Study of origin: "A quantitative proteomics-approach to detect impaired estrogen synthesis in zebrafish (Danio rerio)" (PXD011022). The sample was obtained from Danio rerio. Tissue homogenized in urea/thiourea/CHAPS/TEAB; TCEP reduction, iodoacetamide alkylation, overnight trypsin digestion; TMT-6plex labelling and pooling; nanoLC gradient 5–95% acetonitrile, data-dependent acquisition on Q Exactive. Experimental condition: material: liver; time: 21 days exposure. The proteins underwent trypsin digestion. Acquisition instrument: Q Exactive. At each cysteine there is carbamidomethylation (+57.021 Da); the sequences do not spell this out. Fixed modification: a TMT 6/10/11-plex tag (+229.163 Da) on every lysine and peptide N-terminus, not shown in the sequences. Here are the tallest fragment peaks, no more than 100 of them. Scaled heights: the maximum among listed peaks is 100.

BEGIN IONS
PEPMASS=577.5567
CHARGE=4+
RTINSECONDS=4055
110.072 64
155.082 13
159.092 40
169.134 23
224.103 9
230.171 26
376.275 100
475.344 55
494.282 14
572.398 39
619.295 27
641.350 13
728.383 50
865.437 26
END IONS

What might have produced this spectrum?
TYFSHWADLSPGSGPVK
Confidence: 99%

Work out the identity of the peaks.
ion	m/z
y1	376.275
y2	475.344
y3	572.398
b2	494.282
b3	641.350
b4	728.383
b5	865.437
b8++	619.295
internal PG	155.082
Imm-H	110.072
Imm-W	159.092
tag ion	230.171

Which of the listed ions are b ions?
b2, b3, b4, b5 and b8.

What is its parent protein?
Hemoglobin subunit alpha (hbaa1, Q90487), residues 42 to 58.

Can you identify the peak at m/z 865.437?
m/z 865.437 is identified as b5, representing the first 5 residues (TYFSH), charge 1+.